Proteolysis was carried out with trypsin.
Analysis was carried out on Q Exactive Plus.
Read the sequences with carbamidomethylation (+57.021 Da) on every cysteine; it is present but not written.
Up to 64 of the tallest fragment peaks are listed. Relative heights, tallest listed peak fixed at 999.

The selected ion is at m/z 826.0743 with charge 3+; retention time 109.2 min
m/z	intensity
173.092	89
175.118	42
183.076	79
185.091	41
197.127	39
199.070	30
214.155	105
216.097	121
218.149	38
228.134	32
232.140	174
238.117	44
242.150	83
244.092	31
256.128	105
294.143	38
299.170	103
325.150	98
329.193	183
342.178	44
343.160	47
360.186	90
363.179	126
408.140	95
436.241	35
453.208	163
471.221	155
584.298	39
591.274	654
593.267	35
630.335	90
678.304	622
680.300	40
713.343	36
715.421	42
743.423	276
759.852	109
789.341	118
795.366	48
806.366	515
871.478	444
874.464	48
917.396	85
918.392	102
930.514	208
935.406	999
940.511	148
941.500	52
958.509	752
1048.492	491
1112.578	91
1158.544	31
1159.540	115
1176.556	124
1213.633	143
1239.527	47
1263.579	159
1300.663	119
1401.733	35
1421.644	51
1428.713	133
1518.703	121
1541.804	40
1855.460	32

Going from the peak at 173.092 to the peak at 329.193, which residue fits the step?
The two peaks differ by 156.101; this matches arginine (R), residue mass 156.101.

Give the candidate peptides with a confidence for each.
TARPFGIQSPGTSQIEQSPMMGR (confidence 99%)

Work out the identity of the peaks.
m/z 175.12: y1+
m/z 232.14: y2+
m/z 363.18: y3+
m/z 591.27: y5+
m/z 678.30: y6+
m/z 806.37: y7+
m/z 935.41: y8+
m/z 1048.49: y9+
m/z 1176.56: y10+
m/z 1263.58: y11+
m/z 1421.64: y13+
m/z 1518.70: y14+
m/z 759.85: y14++
m/z 173.09: b2+
m/z 329.19: b3+
m/z 630.34: b6+
m/z 743.42: b7+
m/z 871.48: b8+
m/z 436.24: b8++
m/z 958.51: b9+
m/z 1112.58: b11+
m/z 1213.63: b12+
m/z 1300.66: b13+
m/z 1428.71: b14+
m/z 1541.80: b15+
m/z 789.34: y7-NH3+
m/z 917.40: y8-H2O+
m/z 1158.54: y10-H2O+
m/z 715.42: a7+
m/z 930.51: a9+
m/z 185.09: internal SP
m/z 214.16: internal IQ-CO
m/z 216.10: internal QS
m/z 238.12: internal PGT-H2O
m/z 242.15: internal IQ
m/z 256.13: internal PGT
m/z 299.17: internal GIQ
m/z 343.16: internal SPGT
m/z 471.22: internal PGTSQ

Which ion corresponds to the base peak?
The peak at m/z 935.406 is the ion y8+, which here means the last 8 residues (EQSPMMGR), charge 1+.

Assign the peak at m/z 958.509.
Peak m/z 958.509 -> b9+: the first 9 residues (TARPFGIQS), charge 1+.